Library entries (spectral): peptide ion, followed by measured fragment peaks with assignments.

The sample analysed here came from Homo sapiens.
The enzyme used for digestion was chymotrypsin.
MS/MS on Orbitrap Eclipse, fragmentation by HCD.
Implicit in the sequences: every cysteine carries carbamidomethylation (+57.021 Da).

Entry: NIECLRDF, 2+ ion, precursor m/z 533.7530
[
120.081 6.03% <imm F>
129.102 12.52%
132.102 2.31%
133.043 1.69% <imm C(cam)>
136.076 6.07%
141.102 4.73%
143.118 1.59%
155.118 8.69%
157.097 1.89%
165.055 3.27%
166.086 4.50% <y1>
173.129 3.24%
181.573 2.03%
182.081 5.76%
183.113 10.94%
185.092 3.95%
188.071 1.98%
199.181 2.35%
200.139 65.82% <a2>
201.123 5.49%
205.098 1.99%
215.139 3.11%
217.118 2.15%
227.177 1.86%
228.134 10.94% <b2>
229.155 3.32%
242.113 2.23%
248.071 3.33%
253.166 1.59%
256.129 2.02%
272.070 2.52% <internal EC-18>
279.135 3.49%
282.108 1.87%
290.081 2.87% <internal EC>
297.109 2.83%
300.119 3.10%
302.150 5.56%
323.125 2.73%
341.183 2.88%
355.197 2.27%
357.179 2.13% <b3>
407.193 2.58%
420.190 2.42% <y6(2+)>
437.215 6.57% <y3>
454.266 2.19%
481.193 6.43%
481.721 1.79%
550.299 8.36% <y4>
559.265 3.14% <internal ECLR>
563.261 1.82%
567.350 2.18%
605.338 3.60%
606.341 3.74%
631.347 1.77%
674.293 3.55%
692.305 7.53%
710.329 32.91% <y5>
718.423 2.36%
719.428 4.81%
818.491 3.67%
821.362 11.38% <y6-18>
839.371 100.00% <y6>
952.456 2.95% <y7>
962.439 35.16%
]
How sure: 99%